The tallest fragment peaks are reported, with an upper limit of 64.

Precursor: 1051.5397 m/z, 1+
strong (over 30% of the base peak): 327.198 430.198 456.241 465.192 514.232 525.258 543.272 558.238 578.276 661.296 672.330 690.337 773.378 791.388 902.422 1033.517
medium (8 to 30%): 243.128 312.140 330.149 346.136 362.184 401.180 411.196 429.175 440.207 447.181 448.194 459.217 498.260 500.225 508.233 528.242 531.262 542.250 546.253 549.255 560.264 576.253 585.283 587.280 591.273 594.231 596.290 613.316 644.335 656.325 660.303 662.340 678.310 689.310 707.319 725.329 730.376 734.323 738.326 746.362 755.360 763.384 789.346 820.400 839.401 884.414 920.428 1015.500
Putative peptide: NVIESFTEL
Assignment confidence: 0.90
PTMs: none; Elemental formula: C47H74N10O17; Explained intensity: 50%; Cleavages seen: 6 of 8; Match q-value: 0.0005; Order not fixed by the main ion series: N1-I3
Assignments:
b6-H2O	672.330
b5	543.272
b5-H2O	525.258
b4	456.241
b7-H2O	773.378
b8-H2O	902.422
y5-H2O	578.276
b3	327.198
b6	690.337
b7	791.388
prec-H2O	1033.517
ESFT internal	465.192
y6-H2O	707.319
y5	596.290
b8	920.428
y6	725.329
a6	662.340
y3	362.184
y7-H2O	820.400
a7	763.384
y2-H2O	243.128

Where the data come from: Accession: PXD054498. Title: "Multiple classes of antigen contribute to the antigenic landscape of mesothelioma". Source organism: Homo sapiens. The sample: material: pleural effusion cells; clinical group: epithelioid malignant pleural mesothelioma; extract: HLA class I peptides (W6/32 immunoprecipitation). The workflow contained no protease digestion step. MS used: Bruker Daltonics timsTOF series.